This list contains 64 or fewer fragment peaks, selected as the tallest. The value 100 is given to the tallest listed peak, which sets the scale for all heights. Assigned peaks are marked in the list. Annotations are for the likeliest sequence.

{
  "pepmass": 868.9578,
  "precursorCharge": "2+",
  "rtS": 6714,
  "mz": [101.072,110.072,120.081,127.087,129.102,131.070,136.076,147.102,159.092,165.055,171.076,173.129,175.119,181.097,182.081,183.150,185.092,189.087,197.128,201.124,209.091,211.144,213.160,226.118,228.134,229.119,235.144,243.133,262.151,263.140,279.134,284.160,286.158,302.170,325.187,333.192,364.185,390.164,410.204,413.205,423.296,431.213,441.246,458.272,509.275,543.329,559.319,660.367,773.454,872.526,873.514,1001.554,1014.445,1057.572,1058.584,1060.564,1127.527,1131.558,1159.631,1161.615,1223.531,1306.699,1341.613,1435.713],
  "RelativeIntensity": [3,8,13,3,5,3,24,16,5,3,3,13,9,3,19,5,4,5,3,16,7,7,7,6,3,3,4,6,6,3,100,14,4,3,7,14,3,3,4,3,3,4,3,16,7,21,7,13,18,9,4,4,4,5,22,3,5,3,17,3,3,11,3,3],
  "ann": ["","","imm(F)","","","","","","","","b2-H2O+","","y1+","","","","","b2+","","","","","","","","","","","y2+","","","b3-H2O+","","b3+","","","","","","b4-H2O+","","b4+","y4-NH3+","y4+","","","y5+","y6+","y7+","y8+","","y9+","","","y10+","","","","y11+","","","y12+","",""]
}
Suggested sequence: TSLEFTGEVLTTPVSR
Probability: 0.99
PTMs: none | Formula: C76H125N19O27 | Precursor error: +1.0 ppm | Intensity explained: 32% | Backbone bonds with an ion: 13 of 15 | Protein: Vacuolar proton pump subunit B (CHLRE_02g076350v5, A8IA45) | Measured neutral mass: 1735.901 Da | Residues whose order the peaks leave open: T1-S2, P13-V14

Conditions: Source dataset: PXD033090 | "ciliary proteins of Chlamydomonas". Species sampled: Chlamydomonas reinhardtii. Digest: trypsin. Mass spectrometer Q Exactive HF, fragmentation HCD.